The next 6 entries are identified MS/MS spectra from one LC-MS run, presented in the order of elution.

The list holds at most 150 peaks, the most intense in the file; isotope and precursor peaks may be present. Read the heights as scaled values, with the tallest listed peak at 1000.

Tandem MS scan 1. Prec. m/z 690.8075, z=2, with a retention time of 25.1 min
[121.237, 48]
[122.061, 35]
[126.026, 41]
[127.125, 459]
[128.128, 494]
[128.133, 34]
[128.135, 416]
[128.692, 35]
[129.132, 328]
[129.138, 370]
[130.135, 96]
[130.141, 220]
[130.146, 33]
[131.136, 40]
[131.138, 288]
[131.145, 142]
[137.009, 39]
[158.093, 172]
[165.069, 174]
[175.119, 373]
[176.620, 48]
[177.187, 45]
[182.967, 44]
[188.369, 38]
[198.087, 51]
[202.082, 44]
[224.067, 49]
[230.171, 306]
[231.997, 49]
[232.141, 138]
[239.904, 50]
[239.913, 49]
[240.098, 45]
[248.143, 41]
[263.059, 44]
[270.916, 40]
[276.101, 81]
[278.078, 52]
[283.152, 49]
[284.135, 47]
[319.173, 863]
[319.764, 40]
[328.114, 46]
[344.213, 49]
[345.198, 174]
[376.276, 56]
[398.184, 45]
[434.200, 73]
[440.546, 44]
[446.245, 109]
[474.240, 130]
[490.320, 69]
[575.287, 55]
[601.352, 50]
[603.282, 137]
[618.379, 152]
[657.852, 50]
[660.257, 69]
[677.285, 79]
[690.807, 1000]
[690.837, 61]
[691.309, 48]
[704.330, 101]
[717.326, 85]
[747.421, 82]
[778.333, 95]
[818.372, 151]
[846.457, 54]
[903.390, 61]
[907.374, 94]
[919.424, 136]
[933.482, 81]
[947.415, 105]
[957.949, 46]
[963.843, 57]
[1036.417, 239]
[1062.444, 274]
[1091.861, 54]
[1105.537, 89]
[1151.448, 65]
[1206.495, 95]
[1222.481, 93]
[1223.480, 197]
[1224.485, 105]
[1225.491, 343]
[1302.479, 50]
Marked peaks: 127.125 is reporter; 128.128 is reporter; 128.133 is reporter; 128.135 is reporter; 129.132 is reporter; 129.138 is reporter; 130.135 is reporter; 130.141 is reporter; 130.146 is reporter; 131.136 is reporter; 131.138 is reporter; 131.145 is reporter; 158.093 is y1-NH3; 175.119 is y1; 230.171 is cleaved tag; 232.141 is y2; 319.173 is y3; 345.198 is b1; 434.200 is y4; 446.245 is a2; 474.240 is b2; 575.287 is a3; 603.282 is b3; 660.257 is y6-NH3; 677.285 is y6; 690.807 is precursor(2+); 691.309 is precursor(2+) M+1; 704.330 is b4; 778.333 is y7; 818.372 is b5; 907.374 is y8; 919.424 is a6; 947.415 is b6; 1036.417 is y9; 1062.444 is b7; 1206.495 is b9
Peptide candidates:
- [+229.1629]-DEETNEDSGR, 0.99
Modified residues: a TMT 6/10/11-plex tag on the N-terminus
Bond coverage: 9 of 9
Measured neutral mass: 1379.600 Da

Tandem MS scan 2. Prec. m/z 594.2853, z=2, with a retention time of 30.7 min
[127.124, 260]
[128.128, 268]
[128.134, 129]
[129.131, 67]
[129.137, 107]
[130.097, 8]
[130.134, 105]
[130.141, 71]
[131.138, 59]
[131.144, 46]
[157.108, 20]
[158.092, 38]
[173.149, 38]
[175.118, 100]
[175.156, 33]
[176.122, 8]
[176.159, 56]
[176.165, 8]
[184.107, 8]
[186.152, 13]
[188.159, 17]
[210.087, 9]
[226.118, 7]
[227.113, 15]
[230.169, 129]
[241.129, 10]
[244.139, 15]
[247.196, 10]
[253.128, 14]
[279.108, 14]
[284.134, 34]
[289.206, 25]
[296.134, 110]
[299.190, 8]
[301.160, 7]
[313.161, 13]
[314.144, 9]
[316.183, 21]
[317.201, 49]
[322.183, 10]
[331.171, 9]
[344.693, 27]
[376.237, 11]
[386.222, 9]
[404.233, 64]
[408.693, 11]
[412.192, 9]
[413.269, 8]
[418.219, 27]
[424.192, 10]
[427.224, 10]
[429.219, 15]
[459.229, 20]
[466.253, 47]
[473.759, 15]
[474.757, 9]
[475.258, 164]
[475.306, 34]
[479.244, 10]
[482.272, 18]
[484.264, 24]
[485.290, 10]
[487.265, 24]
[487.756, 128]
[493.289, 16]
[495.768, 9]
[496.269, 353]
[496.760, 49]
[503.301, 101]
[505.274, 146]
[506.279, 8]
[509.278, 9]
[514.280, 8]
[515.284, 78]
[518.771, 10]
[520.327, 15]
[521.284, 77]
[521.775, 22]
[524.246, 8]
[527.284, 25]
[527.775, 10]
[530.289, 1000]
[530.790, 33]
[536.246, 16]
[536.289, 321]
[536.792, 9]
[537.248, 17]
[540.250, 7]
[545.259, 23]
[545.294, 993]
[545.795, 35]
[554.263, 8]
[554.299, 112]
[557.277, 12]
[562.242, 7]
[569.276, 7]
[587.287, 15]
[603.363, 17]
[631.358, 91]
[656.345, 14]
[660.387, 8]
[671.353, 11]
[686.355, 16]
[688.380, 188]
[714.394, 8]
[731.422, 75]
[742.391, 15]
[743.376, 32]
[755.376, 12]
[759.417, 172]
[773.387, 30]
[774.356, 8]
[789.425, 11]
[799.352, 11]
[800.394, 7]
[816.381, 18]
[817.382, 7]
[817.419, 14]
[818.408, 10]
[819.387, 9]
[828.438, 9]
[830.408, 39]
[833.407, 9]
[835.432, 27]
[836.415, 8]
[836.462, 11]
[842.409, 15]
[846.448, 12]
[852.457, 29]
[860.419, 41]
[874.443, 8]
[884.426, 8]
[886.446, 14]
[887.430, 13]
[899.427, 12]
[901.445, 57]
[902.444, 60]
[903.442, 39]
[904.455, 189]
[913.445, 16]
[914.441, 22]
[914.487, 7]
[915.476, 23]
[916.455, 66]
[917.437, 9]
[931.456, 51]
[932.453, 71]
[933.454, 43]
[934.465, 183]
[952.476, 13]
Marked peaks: 127.124 is reporter; 128.128 is reporter; 128.134 is reporter; 129.131 is reporter; 129.137 is reporter; 130.134 is reporter; 130.141 is reporter; 131.138 is reporter; 131.144 is reporter; 157.108 is y1-H2O; 158.092 is y1-NH3; 175.118 is y1; 176.122 is y1 M+1; 230.169 is cleaved tag; 244.139 is y2-H3PO4; 279.108 is y5(2+); 289.206 is a1; 317.201 is b1; 331.171 is y3-H3PO4; 376.237 is a2; 386.222 is b2-H2O; 404.233 is b2; 459.229 is y5-H3PO4; 475.306 is a3; 485.290 is b3-H2O; 503.301 is b3; 545.294 is precursor-H3PO4(2+); 545.795 is precursor-H3PO4(2+) M+1; 587.287 is y6-H3PO4; 603.363 is a4; 631.358 is b4; 660.387 is a5; 671.353 is b5-NH3; 686.355 is y7-H3PO4; 688.380 is b5; 731.422 is a6; 742.391 is b6-NH3; 759.417 is b6; 773.387 is y8-H3PO4; 828.438 is b7-H2O; 846.448 is b7; 915.476 is b8-H3PO4
Peptide candidates:
- [+229.1629]-SSVQGASS[+79.9663]R, 0.98
Modified residues: a TMT 6/10/11-plex tag on the N-terminus and phosphorylation on S8
Bond coverage: 8 of 8
Measured neutral mass: 1186.556 Da

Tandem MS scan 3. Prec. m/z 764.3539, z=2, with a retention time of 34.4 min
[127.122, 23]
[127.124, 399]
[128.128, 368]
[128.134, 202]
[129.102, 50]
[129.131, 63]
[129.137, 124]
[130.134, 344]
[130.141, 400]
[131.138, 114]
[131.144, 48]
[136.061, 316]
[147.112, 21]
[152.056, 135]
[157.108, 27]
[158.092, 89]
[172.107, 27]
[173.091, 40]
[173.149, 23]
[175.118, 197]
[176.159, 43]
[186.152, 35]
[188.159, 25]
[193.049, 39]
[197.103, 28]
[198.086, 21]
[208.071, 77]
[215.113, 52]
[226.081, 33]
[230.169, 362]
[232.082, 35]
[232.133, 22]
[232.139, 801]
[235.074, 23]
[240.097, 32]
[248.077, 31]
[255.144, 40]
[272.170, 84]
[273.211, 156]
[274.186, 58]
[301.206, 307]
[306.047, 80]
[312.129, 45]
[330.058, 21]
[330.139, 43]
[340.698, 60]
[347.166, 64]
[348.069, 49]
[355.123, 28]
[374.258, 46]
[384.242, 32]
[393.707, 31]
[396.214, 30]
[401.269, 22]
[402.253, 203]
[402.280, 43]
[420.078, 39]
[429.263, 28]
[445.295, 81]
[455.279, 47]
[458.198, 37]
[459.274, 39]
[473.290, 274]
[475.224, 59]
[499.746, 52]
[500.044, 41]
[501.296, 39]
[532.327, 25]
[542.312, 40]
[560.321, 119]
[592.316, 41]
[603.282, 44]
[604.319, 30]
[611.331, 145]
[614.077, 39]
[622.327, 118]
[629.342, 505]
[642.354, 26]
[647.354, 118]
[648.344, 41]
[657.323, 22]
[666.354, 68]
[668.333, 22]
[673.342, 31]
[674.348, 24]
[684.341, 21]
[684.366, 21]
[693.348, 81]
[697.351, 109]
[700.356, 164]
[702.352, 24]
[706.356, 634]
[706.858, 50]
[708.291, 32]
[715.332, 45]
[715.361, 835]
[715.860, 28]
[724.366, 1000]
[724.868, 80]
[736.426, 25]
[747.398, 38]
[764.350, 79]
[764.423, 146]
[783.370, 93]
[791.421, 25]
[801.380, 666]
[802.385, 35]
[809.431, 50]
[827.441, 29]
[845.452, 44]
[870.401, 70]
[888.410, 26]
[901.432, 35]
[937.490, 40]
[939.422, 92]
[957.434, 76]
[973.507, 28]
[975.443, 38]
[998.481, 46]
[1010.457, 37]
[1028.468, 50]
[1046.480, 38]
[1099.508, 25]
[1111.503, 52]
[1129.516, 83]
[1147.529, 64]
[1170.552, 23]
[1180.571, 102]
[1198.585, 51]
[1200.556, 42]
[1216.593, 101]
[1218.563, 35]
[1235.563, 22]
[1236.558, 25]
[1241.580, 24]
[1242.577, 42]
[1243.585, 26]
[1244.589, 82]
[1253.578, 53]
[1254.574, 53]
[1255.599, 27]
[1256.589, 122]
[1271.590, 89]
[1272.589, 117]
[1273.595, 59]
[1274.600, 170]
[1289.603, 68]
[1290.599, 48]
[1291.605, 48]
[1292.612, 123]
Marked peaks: 127.122 is reporter; 127.124 is reporter; 128.128 is reporter; 128.134 is reporter; 129.131 is reporter; 129.137 is reporter; 130.134 is reporter; 130.141 is reporter; 131.138 is reporter; 131.144 is reporter; 157.108 is y1-H2O; 158.092 is y1-NH3; 173.091 is internal TA; 175.118 is y1; 215.113 is y2-NH3; 230.169 is cleaved tag; 232.139 is y2; 273.211 is a1; 301.206 is b1; 330.139 is y3-NH3; 347.166 is y3; 374.258 is a2; 384.242 is b2-H2O; 402.253 is b2; 445.295 is a3; 455.279 is b3-H2O; 458.198 is y4-NH3; 473.290 is b3; 475.224 is y4; 532.327 is a4; 542.312 is b4-H2O; 560.321 is b4; 603.282 is y5; 629.342 is b5-H3PO4; 715.361 is precursor-H3PO4(2+); 715.860 is precursor-H3PO4(2+) M+1; 764.350 is precursor(2+); 783.370 is y7-H2O; 801.380 is y7; 802.385 is y7 M+1; 827.441 is b7-H3PO4; 870.401 is y8-H3PO4; 957.434 is y9-H3PO4; 1028.468 is y10-H3PO4; 1129.516 is y11-H3PO4; 1198.585 is b10-H3PO4; 1255.599 is b11-H3PO4
Peptide candidates:
- [+229.1629]-ATASS[+79.9663]PTQQDGR, 0.98
Modified residues: a TMT 6/10/11-plex tag on the N-terminus and phosphorylation on S5
Bond coverage: 10 of 11
Measured neutral mass: 1526.693 Da

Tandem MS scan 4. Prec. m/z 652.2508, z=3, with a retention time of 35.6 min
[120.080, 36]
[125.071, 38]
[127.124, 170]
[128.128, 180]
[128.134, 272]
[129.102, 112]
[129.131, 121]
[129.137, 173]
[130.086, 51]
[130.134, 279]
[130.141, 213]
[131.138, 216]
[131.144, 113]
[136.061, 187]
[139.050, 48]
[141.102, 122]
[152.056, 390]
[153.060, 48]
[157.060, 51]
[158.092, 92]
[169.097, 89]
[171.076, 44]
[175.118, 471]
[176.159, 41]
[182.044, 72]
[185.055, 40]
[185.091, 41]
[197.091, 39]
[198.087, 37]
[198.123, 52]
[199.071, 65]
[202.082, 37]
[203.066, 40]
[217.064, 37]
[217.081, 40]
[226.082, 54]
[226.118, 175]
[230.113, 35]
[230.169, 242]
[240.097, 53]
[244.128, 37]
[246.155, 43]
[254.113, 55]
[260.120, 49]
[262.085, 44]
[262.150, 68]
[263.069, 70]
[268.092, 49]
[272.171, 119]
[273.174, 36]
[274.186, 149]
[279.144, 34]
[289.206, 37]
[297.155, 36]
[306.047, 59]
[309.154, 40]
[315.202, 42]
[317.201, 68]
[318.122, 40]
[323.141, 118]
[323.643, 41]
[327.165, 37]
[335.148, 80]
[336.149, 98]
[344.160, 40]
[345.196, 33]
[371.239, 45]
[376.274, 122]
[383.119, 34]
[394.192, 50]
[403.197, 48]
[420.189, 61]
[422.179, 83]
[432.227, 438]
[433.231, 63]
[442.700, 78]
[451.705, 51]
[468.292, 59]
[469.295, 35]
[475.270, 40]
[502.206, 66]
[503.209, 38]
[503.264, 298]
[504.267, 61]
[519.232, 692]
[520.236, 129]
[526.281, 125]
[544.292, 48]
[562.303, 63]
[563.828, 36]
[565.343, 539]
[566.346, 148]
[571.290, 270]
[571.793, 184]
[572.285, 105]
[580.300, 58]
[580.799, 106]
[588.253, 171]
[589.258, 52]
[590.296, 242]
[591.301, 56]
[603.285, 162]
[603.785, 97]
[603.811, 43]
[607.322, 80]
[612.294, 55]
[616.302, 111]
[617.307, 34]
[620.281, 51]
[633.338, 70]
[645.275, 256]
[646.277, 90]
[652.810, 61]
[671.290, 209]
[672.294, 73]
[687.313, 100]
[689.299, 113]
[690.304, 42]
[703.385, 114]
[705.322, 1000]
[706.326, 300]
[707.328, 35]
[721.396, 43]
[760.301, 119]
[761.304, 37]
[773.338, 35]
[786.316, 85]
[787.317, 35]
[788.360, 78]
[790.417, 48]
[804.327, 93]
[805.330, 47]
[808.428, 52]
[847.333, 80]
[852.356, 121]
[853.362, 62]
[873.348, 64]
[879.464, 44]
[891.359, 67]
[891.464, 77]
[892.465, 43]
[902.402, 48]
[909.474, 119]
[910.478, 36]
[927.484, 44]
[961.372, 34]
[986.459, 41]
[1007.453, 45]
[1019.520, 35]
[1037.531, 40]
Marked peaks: 127.124 is reporter; 128.128 is reporter; 128.134 is reporter; 129.131 is reporter; 129.137 is reporter; 130.134 is reporter; 130.141 is reporter; 131.138 is reporter; 131.144 is reporter; 158.092 is y1-NH3; 175.118 is y1; 230.169 is cleaved tag; 260.120 is y4(2+); 289.206 is a1; 317.201 is b1; 318.122 is y2-NH3; 335.148 is y2; 422.179 is y3; 432.227 is b2; 433.231 is b2 M+1; 475.270 is a3; 502.206 is y4-NH3; 503.209 is y4-NH3 M+1; 503.264 is b3; 504.267 is b3 M+1; 519.232 is y4; 520.236 is y4 M+1; 562.303 is a4; 572.285 is b4-H2O; 588.253 is y5-H3PO4; 589.258 is y5-H3PO4 M+1; 590.296 is b4; 591.301 is b4 M+1; 687.313 is b5-H2O; 689.299 is y6-H3PO4; 690.304 is y6-H3PO4 M+1; 705.322 is b5; 706.326 is b5 M+1; 707.328 is b5 M+2; 788.360 is b6-CH4SO; 804.327 is y7-H3PO4; 805.330 is y7-H3PO4 M+1; 852.356 is b6; 853.362 is b6 M+1; 891.359 is y8-H3PO4; 902.402 is b7-CH4SO
Peptide candidates:
- [+229.1629]-SDASDM[+15.9949]NSDTS[+79.9663]PSC[+57.0215]R, 0.95
Modified residues: a TMT 6/10/11-plex tag on the N-terminus, oxidation on M6, phosphorylation on S11 and carbamidomethylation on C14
Bond coverage: 10 of 14
Measured neutral mass: 1953.731 Da

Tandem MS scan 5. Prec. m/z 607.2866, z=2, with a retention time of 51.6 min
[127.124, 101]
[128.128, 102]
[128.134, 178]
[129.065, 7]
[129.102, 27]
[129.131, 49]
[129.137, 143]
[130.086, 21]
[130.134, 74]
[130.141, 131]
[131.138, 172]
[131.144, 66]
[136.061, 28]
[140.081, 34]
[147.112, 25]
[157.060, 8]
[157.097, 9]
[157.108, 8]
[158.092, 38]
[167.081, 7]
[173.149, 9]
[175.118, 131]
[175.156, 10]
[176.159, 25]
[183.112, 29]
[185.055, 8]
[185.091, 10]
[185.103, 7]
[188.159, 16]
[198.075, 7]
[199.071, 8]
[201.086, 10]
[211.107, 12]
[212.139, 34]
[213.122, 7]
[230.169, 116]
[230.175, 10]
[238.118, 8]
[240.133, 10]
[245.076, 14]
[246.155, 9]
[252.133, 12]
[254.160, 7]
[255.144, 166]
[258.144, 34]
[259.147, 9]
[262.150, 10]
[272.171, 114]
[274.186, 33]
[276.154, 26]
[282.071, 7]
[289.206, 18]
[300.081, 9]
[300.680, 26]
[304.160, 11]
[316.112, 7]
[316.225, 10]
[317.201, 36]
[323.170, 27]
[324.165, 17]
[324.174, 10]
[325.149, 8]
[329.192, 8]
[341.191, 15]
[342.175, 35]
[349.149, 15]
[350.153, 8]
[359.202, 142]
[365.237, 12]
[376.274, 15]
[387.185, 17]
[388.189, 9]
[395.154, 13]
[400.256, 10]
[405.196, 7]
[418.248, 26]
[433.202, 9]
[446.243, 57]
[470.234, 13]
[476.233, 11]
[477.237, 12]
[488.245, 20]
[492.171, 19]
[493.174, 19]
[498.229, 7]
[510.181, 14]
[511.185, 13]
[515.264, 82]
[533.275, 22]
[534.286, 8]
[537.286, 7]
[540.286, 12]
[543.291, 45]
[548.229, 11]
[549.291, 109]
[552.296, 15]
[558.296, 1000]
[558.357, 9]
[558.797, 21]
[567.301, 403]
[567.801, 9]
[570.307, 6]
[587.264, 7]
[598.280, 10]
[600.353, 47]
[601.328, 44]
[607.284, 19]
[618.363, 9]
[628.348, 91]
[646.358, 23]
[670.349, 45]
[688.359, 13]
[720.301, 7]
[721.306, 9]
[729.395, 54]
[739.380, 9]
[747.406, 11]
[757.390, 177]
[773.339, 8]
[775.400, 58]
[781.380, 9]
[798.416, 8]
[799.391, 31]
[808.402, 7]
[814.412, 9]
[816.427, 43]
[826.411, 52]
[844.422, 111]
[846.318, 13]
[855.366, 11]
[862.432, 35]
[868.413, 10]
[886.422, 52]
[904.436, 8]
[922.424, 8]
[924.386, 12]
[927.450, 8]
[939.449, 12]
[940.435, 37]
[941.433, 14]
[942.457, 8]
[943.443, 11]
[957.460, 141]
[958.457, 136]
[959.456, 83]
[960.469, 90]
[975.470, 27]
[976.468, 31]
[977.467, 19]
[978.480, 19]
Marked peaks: 127.124 is reporter; 128.128 is reporter; 128.134 is reporter; 129.131 is reporter; 129.137 is reporter; 130.134 is reporter; 130.141 is reporter; 131.138 is reporter; 131.144 is reporter; 157.097 is internal SP-CO; 157.108 is y1-H2O; 158.092 is y1-NH3; 167.081 is internal SP-H2O; 175.118 is y1; 185.091 is internal SP; 230.169 is cleaved tag; 254.160 is y2-H2O; 255.144 is y2-NH3; 272.171 is y2; 289.206 is a1; 317.201 is b1; 341.191 is y3-H2O; 342.175 is y3-NH3; 359.202 is y3; 418.248 is a2; 446.243 is b2; 470.234 is y4-H2O; 488.245 is y4; 515.264 is b3-H3PO4; 558.296 is precursor-H3PO4(2+); 558.797 is precursor-H3PO4(2+) M+1; 598.280 is precursor-H2O(2+); 601.328 is y5; 607.284 is precursor(2+); 628.348 is b4-H3PO4; 670.349 is y6-H3PO4; 757.390 is b5-H3PO4; 799.391 is y7-H3PO4; 844.422 is b6-H3PO4; 855.366 is b5; 924.386 is b6-H2O
Peptide candidates:
- [+229.1629]-SES[+79.9663]LESPR, 0.99
Modified residues: a TMT 6/10/11-plex tag on the N-terminus and phosphorylation on S3
Bond coverage: 7 of 7
Measured neutral mass: 1212.559 Da

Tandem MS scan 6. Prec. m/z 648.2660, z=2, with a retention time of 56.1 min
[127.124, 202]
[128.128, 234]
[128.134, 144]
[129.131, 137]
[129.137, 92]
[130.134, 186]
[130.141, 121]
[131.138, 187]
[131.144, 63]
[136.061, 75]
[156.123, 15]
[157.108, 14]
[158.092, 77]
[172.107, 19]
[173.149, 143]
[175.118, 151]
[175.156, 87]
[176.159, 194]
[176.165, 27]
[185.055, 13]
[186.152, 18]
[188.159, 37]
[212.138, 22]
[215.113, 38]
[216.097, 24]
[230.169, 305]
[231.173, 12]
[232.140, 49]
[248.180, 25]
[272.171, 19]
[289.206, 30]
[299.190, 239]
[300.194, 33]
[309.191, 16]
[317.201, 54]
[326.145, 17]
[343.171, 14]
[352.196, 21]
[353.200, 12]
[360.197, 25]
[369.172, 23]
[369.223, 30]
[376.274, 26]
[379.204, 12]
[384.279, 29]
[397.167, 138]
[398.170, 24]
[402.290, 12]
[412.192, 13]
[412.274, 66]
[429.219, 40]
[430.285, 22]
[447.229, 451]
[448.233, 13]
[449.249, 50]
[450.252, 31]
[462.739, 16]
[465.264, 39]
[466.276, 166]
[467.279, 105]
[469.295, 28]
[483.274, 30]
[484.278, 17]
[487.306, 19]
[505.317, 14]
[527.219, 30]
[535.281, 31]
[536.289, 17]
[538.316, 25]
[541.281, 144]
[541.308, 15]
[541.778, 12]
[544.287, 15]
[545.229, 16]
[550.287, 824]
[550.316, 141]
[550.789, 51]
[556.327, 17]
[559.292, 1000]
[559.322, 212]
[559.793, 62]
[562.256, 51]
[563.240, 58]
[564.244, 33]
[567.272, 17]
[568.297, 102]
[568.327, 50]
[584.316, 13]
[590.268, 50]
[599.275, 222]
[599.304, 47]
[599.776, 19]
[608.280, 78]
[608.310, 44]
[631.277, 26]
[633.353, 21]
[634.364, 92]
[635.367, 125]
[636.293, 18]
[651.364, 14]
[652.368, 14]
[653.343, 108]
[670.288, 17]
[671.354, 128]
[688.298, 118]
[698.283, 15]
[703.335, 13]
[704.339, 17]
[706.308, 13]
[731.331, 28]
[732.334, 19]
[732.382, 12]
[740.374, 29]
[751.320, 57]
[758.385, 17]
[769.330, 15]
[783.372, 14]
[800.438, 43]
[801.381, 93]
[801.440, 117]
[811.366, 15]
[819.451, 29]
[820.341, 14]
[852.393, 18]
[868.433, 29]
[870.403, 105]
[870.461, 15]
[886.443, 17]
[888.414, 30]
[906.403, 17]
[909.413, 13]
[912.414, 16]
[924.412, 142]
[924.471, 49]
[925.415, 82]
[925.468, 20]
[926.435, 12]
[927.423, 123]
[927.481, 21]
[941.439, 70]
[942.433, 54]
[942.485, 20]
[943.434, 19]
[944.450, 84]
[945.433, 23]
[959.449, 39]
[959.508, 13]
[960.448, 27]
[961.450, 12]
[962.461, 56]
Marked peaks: 127.124 is reporter; 128.128 is reporter; 128.134 is reporter; 129.131 is reporter; 129.137 is reporter; 130.134 is reporter; 130.141 is reporter; 131.138 is reporter; 131.144 is reporter; 157.108 is y1-H2O; 158.092 is y1-NH3; 175.118 is y1; 215.113 is y2-NH3; 230.169 is cleaved tag; 231.173 is cleaved tag M+1; 232.140 is y2; 343.171 is y3-NH3; 360.197 is y3; 369.172 is a1; 397.167 is b1; 398.170 is b1 M+1; 412.274 is b2-H3PO4; 429.219 is y4-H2O; 447.229 is y4; 448.233 is y4 M+1; 469.295 is b3-H3PO4; 545.229 is y5-NH3; 562.256 is y5; 567.272 is b3; 599.275 is precursor-H3PO4(2+); 599.776 is precursor-H3PO4(2+) M+1; 631.277 is y6-H3PO4; 636.293 is b4-H3PO4; 688.298 is y7-H3PO4; 751.320 is b5-H3PO4; 801.381 is y8-H3PO4
Peptide candidates:
- [+229.1629]-S[+79.9663]IGS[+79.9663]DSQGR, 0.95
Modified residues: a TMT 6/10/11-plex tag on the N-terminus, phosphorylation on S1 and phosphorylation on S4
Bond coverage: 7 of 8
Measured neutral mass: 1294.517 Da

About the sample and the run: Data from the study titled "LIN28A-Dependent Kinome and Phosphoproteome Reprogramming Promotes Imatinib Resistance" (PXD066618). The origin of the sample is Homo sapiens. The sample: material: cells; medium: IMDM with GlutaMAX and 10% fetal bovine serum; extract: pSer/pThr phosphopeptides (Ti4+-IMAC). Protease used: trypsin. Fragmentation by HCD; spectra measured on Q Exactive Plus.